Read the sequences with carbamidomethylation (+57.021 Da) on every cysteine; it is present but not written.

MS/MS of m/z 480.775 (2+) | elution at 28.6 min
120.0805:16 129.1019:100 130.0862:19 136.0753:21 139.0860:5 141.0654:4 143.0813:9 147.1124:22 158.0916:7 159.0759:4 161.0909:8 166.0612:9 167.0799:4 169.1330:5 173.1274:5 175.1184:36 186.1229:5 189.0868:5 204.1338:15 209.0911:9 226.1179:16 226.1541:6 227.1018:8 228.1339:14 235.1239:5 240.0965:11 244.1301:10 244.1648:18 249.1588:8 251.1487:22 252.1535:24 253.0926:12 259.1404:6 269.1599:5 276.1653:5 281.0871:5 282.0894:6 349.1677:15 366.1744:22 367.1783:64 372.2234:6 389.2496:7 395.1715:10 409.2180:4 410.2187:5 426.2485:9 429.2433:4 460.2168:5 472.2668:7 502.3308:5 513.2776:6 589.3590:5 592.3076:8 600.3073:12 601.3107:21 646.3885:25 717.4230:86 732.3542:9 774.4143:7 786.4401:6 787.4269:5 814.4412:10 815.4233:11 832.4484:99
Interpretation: KN(+0.98)AGSLLTR
Match probability: 0.99
Modifications: deamidation on N2; Chemical formula: C40H73N13O14; Explained intensity: 37%; Backbone bonds with an ion: 8 of 8; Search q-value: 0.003; Species: Mus musculus; Neutral mass: 959.535 Da
Fragment annotation: 158.0916 = y1-NH3, 175.1184 = y1, 226.1179 = b2-H2O, 227.1018 = b2-NH3, 244.1301 = b2, 259.1404 = y2-NH3, 276.1653 = y2, 372.2234 = y3-NH3, 389.2496 = y3, 472.2668 = prec-NH3²⁺, 502.3308 = y4, 589.3590 = y5, 646.3885 = y6, 717.4230 = y7, 786.4401 = b8, 814.4412 = y8-H2O, 815.4233 = y8-NH3, 832.4484 = y8

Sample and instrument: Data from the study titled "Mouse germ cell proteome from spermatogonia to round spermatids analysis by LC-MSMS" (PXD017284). The specimen is from Mus musculus. Lysis in urea/thiourea/SDS buffer, DTT reduction, IAM alkylation, trypsin digestion; high-pH reversed-phase fractionation into five fractions; Ultimate 3000 nanoLC with Q Exactive HF data-dependent MS/MS. Experimental condition: material: male germ cells; fraction: fraction 3. The peptides come from proteins digested with trypsin. Data were collected with HCD fragmentation on Q Exactive HF.